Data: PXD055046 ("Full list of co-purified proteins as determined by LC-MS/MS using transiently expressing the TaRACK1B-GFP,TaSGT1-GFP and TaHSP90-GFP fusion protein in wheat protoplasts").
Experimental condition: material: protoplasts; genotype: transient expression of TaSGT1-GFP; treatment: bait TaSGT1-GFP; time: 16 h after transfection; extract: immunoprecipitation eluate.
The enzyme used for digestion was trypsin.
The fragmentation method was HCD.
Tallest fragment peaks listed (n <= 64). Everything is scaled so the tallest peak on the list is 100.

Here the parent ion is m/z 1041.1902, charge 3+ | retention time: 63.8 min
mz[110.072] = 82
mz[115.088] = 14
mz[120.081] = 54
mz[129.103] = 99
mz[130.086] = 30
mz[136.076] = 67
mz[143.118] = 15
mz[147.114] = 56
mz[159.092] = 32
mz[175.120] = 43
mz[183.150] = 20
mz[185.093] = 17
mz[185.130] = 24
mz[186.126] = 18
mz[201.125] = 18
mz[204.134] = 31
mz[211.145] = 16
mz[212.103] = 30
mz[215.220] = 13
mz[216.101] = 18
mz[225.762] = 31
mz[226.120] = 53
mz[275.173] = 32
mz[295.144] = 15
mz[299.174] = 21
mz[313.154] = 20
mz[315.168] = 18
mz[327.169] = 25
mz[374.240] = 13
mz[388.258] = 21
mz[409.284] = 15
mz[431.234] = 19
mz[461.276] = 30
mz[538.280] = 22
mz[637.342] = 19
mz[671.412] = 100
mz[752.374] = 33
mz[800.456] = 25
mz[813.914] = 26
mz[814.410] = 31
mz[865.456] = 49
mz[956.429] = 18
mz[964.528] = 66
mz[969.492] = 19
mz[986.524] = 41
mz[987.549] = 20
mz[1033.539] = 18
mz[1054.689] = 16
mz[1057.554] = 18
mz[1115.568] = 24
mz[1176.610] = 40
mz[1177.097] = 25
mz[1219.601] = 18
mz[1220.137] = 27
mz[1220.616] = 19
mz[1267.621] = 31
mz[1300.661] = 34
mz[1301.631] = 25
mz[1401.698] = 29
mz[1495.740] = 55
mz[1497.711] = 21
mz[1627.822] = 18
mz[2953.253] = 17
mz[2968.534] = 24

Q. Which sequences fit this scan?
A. TWLHVDLVSSELDPQTGQEWEPISGAVK
Reliability: firm
Other possibilities: none in contention

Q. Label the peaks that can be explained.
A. 147.114 [y1] | 374.240 [y4] | 461.276 [y5] | 671.412 [y7] | 800.456 [y8] | 986.524 [y9] | 1115.568 [y10] | 1300.661 [y12] | 1401.698 [y13] | 813.914 [y15²⁺] | 538.280 [b4] | 637.342 [b5] | 752.374 [b6] | 865.456 [b7] | 964.528 [b8] | 1267.621 [b11] | 1495.740 [b13] | 129.103 [y1-H2O] | 130.086 [y1-NH3] | 969.492 [y9-NH3] | 1176.610 [y22-H2O²⁺] | 1177.097 [y22-NH3²⁺] | 1033.539 [b9-H2O] | 183.150 [int PI-CO] | 201.125 [int IS] | 211.145 [int PI] | 226.120 [int PQ] | 315.168 [int SGAV] | 327.169 [int PQT] | 110.072 [immonium H] | 159.092 [immonium W] | 814.410 [y15²⁺+i]